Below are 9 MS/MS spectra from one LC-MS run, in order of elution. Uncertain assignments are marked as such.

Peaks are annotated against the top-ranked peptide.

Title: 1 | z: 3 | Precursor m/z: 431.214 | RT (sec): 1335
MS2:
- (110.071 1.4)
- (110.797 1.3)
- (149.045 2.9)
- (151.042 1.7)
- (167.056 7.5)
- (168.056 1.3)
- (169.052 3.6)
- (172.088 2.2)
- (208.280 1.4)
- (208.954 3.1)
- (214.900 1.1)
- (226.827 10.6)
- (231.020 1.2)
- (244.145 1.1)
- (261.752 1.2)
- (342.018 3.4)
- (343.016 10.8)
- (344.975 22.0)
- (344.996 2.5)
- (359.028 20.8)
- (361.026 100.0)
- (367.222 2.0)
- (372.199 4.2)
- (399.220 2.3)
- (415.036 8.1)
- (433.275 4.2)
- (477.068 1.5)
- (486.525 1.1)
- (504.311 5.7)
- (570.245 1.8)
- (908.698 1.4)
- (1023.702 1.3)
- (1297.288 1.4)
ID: not identified

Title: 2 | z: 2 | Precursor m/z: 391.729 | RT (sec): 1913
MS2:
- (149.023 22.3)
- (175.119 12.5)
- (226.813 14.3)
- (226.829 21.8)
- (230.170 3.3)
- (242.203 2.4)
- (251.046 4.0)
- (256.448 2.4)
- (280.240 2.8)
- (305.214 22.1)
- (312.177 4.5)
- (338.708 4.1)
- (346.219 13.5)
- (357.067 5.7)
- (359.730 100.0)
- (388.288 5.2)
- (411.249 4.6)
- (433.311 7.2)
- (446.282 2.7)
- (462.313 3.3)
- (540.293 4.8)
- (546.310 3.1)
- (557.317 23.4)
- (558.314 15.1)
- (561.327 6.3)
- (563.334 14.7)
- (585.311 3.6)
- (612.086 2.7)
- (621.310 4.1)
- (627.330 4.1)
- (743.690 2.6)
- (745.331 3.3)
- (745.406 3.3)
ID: no peptide assigned

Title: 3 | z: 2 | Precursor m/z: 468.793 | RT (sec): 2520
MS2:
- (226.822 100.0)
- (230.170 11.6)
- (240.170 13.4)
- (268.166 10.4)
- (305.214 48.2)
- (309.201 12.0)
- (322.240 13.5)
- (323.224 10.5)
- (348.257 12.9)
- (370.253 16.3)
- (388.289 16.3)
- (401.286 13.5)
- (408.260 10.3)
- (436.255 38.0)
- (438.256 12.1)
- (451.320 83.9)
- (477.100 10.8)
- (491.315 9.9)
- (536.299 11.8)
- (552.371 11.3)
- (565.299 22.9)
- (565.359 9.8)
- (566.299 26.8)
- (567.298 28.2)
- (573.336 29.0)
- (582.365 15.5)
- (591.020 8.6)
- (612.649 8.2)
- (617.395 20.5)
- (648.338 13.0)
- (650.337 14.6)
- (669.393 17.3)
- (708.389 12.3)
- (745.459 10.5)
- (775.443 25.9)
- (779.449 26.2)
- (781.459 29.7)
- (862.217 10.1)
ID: unknown

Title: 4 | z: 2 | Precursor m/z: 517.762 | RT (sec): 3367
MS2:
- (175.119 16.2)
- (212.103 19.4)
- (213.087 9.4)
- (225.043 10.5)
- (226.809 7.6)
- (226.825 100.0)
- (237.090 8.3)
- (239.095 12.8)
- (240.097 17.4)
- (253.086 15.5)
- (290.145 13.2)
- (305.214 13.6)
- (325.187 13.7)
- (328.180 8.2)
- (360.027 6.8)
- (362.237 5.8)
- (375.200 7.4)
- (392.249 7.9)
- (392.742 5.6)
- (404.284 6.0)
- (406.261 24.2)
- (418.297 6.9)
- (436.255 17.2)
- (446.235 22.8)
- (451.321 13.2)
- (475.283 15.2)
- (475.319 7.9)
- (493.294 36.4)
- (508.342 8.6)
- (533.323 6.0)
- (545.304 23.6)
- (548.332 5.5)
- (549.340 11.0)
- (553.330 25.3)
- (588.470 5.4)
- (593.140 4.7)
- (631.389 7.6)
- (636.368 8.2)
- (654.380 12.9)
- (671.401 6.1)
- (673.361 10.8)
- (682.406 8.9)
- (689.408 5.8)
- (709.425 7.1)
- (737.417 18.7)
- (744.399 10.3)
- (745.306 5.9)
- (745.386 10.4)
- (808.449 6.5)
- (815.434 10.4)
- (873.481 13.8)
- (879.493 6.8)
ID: unassigned
Several fragments fit a peptide of similar m/z: [+304.2071]-STPFAAQVAAER [z=3] - y(1) 175.119, y(3) 375.200, y(4) 446.235, b(2) 493.294, y(5) 545.304, y(6) 673.361, b(4) 737.417, y(7) 744.399, b(5) 808.449, y(8) 815.434, b(6) 879.493

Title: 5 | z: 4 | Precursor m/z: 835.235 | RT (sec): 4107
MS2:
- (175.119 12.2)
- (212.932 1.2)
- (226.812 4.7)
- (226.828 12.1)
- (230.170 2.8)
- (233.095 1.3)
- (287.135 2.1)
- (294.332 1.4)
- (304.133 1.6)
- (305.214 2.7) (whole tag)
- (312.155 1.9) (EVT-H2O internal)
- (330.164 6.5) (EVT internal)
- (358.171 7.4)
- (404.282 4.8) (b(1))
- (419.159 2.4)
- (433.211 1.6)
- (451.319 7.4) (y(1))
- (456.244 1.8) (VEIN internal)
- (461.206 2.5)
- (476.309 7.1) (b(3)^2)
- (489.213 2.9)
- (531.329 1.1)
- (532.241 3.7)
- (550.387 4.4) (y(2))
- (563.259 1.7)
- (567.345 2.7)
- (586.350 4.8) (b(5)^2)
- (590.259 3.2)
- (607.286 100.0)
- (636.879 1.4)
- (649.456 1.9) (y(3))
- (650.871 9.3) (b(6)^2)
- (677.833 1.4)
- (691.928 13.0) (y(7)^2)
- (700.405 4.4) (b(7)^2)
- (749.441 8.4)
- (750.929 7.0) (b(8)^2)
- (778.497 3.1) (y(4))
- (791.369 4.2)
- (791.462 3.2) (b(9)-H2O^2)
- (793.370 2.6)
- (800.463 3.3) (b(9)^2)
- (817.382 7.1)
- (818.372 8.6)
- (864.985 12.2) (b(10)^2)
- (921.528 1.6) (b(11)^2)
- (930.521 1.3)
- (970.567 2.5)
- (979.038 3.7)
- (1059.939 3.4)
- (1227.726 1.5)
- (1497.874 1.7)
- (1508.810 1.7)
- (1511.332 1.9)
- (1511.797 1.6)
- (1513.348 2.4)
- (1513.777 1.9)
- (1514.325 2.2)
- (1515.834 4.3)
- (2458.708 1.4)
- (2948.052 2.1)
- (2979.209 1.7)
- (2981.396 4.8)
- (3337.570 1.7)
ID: [+304.2071]-VK[+304.2071]DGYEVTVEINGK[+304.2071]DEVVK[+304.2071] - high
Intensity explained: 29%; Stretches of unproven order: K2-D3, G4-Y5, G13-D15

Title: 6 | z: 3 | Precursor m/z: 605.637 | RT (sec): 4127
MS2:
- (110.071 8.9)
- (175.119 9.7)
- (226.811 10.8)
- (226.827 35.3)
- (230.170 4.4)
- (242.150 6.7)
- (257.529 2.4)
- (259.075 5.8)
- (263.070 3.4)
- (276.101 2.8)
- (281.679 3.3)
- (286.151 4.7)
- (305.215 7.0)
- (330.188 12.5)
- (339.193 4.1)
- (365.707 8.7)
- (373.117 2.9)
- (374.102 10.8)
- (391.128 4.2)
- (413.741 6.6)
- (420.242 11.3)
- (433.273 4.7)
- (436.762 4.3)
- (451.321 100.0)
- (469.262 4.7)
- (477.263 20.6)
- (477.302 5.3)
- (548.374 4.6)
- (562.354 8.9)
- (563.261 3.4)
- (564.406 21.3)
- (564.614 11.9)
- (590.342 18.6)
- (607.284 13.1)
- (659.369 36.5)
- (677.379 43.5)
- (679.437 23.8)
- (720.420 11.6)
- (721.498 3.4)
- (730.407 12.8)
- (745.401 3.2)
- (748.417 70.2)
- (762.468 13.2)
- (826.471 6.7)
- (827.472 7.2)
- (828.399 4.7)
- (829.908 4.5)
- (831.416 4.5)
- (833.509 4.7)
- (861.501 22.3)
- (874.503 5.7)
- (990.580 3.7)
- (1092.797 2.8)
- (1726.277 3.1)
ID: unassigned

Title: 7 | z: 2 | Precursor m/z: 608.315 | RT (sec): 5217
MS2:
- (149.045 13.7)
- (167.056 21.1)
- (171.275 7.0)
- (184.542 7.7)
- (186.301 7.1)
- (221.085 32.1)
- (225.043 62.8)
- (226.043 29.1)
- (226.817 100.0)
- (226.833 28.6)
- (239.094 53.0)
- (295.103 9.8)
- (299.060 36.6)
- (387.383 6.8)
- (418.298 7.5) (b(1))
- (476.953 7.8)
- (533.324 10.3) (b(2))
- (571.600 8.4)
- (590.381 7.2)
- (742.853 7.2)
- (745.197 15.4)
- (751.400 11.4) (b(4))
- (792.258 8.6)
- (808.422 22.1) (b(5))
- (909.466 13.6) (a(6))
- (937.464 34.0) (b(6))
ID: [+304.2071]-LDMSGELF - medium

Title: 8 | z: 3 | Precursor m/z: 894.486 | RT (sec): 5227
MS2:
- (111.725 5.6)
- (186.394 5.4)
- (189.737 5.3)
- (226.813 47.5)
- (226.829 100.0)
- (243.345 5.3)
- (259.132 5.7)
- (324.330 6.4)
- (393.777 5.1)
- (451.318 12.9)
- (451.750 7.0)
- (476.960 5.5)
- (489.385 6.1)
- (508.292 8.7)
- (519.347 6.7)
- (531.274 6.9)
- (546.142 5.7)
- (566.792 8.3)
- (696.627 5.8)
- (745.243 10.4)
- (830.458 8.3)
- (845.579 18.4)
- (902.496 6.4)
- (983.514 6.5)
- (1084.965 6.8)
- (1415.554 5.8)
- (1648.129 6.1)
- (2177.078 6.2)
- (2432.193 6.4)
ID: unknown

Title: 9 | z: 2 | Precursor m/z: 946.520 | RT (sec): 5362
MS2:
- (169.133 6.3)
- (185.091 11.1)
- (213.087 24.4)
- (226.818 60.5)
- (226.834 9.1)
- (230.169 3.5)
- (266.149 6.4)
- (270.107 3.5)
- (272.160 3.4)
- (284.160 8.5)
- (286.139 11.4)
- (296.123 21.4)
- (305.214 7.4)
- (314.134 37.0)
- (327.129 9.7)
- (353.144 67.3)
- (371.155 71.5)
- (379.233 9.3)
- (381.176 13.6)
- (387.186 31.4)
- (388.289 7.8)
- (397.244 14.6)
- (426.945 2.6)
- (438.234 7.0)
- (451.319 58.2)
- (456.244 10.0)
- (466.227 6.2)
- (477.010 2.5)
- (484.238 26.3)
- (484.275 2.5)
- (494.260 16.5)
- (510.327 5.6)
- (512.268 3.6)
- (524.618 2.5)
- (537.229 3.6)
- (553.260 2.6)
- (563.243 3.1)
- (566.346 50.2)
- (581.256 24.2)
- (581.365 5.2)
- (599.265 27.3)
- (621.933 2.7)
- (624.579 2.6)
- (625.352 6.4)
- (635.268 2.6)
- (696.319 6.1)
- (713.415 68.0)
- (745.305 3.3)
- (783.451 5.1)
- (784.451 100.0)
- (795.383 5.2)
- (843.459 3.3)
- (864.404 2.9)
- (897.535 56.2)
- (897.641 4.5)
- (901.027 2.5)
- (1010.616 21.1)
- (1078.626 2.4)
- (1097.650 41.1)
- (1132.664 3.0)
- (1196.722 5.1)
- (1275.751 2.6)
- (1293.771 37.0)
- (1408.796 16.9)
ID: unidentified

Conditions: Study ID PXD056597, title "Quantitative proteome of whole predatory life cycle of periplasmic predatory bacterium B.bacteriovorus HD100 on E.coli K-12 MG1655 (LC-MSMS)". The analysed material came from Bdellovibrio bacteriovorus HD100. Sample details: strain: HD100 and K-12 MG1655; material: cell pellet; genotype: wild type; medium: Ca/HEPES buffer. Proteolysis was carried out with trypsin. The measurements were made on Orbitrap Fusion Lumos.